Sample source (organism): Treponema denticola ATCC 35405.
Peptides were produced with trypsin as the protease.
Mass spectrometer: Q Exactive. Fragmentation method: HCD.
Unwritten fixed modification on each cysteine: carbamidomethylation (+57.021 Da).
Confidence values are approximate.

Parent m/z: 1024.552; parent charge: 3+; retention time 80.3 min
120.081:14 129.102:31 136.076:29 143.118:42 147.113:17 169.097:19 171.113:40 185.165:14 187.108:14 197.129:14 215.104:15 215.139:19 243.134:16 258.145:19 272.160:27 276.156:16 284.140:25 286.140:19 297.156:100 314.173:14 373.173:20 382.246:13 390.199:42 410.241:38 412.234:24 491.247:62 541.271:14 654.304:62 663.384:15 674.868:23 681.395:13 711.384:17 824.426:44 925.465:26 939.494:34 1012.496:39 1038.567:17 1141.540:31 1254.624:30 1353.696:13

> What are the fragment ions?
{"129.102": "y1-H2O+", "136.076": "Y immonium", "143.118": "a2+", "147.113": "y1+", "169.097": "int. PA", "171.113": "b2+", "187.108": "int. DV-CO", "197.129": "int. LT-H2O", "215.104": "int. DV", "215.139": "int. LT", "243.134": "int. EL", "258.145": "y2-H2O+", "272.160": "b3+", "276.156": "y2+", "284.140": "int. PW", "286.140": "int. GID", "297.156": "int. PAQ", "314.173": "int. DVV", "373.173": "y3-NH3+", "390.199": "y3+", "410.241": "int. PAQL", "412.234": "int. PWK", "491.247": "y4+", "663.384": "b7-H2O+", "681.395": "b7+", "711.384": "int. PWKELG", "925.465": "y8+", "1012.496": "y9+", "1141.540": "y10+", "1254.624": "y11+", "1353.696": "y12+"}

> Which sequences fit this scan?
GLTPAQLPWKELGIDVVIESTGIYTNEK
Certainty: 99%